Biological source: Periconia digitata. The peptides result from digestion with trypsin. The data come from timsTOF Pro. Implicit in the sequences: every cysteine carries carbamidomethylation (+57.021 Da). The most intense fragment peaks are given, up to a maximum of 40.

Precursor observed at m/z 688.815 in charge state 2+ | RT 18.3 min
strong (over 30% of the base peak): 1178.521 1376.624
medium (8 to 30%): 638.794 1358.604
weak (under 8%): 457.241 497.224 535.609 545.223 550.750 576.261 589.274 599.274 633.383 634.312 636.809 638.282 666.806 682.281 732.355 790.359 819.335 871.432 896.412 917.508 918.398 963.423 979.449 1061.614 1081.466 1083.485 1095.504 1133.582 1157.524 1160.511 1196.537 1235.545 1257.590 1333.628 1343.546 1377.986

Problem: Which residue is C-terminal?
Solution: Tyrosine [Y].

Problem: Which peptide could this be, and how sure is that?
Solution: TPPYVHHFDTY, probability 99%

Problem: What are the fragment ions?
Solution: 457.241: PPYV internal; 545.223: y4; 589.274: b10-H2O++; 638.282: y10++; 682.281: y5; 819.335: y6; 918.398: y7; 1081.466: y8; 1160.511: y9-H2O; 1178.521: y9; 1257.590: y10-H2O; 1376.624: precursor

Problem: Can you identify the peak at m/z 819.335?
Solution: Peak m/z 819.335 -> y6: the last 6 residues (HHFDTY), charge 1+.

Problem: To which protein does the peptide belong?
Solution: Uncharacterized protein (PDIGIT_LOCUS6800, A0A9W4UCM3), residues 169 to 179.

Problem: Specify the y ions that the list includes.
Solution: y4, y5, y6, y7, y8, y9 and y10.

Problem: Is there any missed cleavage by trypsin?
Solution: Zero missed sites.